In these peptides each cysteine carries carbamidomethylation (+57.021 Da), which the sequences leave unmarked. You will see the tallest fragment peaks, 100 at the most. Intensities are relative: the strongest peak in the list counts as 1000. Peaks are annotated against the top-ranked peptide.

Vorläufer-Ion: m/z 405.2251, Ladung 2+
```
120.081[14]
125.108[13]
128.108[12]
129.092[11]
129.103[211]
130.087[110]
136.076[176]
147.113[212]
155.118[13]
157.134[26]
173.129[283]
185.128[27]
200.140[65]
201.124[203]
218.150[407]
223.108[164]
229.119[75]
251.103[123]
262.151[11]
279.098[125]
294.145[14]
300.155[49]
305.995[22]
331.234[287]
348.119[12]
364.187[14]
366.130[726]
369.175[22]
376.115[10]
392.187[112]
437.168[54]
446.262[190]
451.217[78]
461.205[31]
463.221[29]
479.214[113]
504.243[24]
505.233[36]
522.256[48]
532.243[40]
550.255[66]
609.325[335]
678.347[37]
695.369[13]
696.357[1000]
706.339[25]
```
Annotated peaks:
129.103,y1-H2O
130.087,y1-NH3
136.076,imm(Y)
147.113,y1
157.134,int. LA-CO
173.129,a2
185.128,int. LA
200.140,y2-H2O
201.124,b2
218.150,y2
223.108,int. SY-CO
229.119,int. DL
251.103,int. SY
279.098,int. YD
300.155,int. DLA
331.234,y3
348.119,int. SYD-H2O
364.187,b3
366.130,int. SYD
446.262,y4
451.217,a4
461.205,b4-H2O
463.221,int. YDLA
479.214,b4
609.325,y5
678.347,y6-H2O
696.357,y6
Suggested sequence: ISYDLAK
Reliability: 99%
Chemical formula: C37H60N8O12 | Share of listed intensity explained: 90% | Cleavages seen: 6 of 6 | Organism: Clostridioides difficile | Observed mass: 808.436 Da | Residues whose order the peaks leave open: none

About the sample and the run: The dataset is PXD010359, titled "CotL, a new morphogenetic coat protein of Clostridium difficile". The sample was sourced from Clostridioides difficile 630. Digest: trypsin. Instrument = Q Exactive HF; fragmentation = HCD.